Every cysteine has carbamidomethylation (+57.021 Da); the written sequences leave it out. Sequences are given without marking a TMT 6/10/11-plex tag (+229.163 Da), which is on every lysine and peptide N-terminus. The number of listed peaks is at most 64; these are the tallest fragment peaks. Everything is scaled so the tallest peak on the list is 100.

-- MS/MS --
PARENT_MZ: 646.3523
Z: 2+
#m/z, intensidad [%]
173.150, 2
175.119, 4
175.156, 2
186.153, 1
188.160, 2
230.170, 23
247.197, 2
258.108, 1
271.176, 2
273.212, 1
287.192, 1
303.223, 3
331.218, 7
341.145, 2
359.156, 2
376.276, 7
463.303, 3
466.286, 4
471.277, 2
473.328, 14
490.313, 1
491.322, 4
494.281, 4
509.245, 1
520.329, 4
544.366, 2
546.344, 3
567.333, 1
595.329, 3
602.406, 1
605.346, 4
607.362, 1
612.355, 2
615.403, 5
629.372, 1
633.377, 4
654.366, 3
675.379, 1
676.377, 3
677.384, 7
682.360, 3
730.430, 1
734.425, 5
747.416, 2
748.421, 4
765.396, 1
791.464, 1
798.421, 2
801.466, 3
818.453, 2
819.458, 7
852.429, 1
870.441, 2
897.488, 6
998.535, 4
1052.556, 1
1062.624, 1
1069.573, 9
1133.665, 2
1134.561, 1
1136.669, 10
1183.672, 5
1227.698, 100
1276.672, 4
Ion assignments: {"whole tag": 230.170, "a1": 303.223, "b1": 331.218, "y1": 376.276, "y2": 463.303, "a2": 466.286, "b2": 494.281, "y3-CH4SO": 546.344, "a3": 567.333, "b3": 595.329, "y4-CH4SO": 633.377, "a4": 654.366, "b4": 682.360, "y5-CH4SO": 734.425, "b5-CH4SO": 765.396, "y5": 798.421, "b6-CH4SO": 852.429, "y6-CH4SO": 897.488}
Suggested sequence: TYTSM(ox)SK (very likely, 90%)
Modifications: oxidation on M5 | Molecular formula: C50[13C]8H96N10[15N]2O18S | Intensity explained: 26% | Cleavages seen: 6 of 6 | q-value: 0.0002

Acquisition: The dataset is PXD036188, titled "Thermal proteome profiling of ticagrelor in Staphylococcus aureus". In terms of species, the sample is from Staphylococcus aureus. Recorded for this sample: tmt mix: ticagrelor doses and temperatures (2D thermal proteome profiling). The proteins underwent trypsin digestion. Data were collected on Q Exactive.